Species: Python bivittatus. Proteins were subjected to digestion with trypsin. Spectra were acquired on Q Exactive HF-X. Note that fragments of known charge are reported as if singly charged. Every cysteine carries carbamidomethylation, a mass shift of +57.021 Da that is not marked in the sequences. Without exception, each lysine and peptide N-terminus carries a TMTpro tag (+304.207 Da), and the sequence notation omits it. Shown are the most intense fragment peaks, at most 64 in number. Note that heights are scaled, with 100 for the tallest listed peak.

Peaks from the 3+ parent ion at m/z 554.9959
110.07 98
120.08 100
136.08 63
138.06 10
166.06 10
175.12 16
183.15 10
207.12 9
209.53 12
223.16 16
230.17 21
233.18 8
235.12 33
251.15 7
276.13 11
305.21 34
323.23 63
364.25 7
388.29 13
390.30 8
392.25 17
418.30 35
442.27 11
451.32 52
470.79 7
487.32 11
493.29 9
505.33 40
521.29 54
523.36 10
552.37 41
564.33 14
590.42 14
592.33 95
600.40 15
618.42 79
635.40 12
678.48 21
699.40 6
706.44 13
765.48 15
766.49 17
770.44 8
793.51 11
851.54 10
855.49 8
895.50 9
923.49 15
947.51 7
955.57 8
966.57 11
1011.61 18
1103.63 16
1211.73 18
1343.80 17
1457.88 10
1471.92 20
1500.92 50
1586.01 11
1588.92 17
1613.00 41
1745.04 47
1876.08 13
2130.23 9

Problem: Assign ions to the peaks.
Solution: 451.32 (y1), 552.37 (y2), 699.40 (y3), 770.44 (y4), 418.30 (b1), 505.33 (b2), 618.42 (b3), 765.48 (b4), 635.40 (y3-CH4SO), 706.44 (y4-CH4SO), 487.32 (b2-H2O), 600.40 (b3-H2O), 390.30 (a1), 590.42 (a3), 120.08 (immonium F), 305.21 (whole tag)

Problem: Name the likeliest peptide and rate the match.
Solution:
- ISLFQAM[Oxidation]TK	secure

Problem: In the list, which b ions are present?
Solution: b1, b2, b3 and b4.

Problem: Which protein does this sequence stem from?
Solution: Plectin isoform X1 (LOC103048428, A0A9F3QTW4), residues 2796 to 2804.

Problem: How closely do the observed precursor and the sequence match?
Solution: The deviation from the calculated m/z of 554.9963 is -0.8 ppm.

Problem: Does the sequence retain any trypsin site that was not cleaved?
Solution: Missed sites: 0.